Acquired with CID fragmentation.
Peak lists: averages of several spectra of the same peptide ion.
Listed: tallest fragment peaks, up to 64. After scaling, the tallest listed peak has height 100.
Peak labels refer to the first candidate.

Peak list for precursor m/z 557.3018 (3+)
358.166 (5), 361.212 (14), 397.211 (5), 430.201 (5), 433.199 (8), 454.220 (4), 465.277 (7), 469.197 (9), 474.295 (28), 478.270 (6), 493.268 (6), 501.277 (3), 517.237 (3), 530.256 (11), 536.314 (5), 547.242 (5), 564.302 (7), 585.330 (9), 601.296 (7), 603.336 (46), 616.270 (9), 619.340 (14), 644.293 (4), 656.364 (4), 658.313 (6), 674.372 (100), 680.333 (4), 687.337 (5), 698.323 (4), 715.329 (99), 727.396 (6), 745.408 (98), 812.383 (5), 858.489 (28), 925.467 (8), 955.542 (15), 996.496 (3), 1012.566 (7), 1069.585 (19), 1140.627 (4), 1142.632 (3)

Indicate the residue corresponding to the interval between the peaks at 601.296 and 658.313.
The gap is 57.017, which matches glycine (G), residue mass 57.021.

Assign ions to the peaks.
361.21 y3 +SVR; 474.30 y4 +L; 603.34 y5 +E; 674.37 y6 +A; 745.41 y7 +A; 858.49 y8 +L; 955.54 y9 +P; 478.27 y9^2; 1012.57 y10 +G; 1069.59 y11 +G; 1140.63 y12 +A; 619.34 y13^2 +P; 433.20 b4; 530.26 b5 +P; 601.30 b6 +A; 658.31 b7 +G; 715.33 b8 +G; 812.38 b9 +P; 925.47 b10 +L; 996.50 b11 +A; 585.33 y5-H2O; 656.36 y6-H2O; 727.40 y7-H2O; 687.34 a8; 493.27 PAGGPL internal

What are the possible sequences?
FVADPAGGPLAAELSVR (prob. 99%)

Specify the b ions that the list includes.
b4, b5, b6, b7, b8, b9, b10 and b11.

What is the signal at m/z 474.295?
The ion observed at m/z 474.295 is y4. It represents the last 4 residues (LSVR), charge 1+.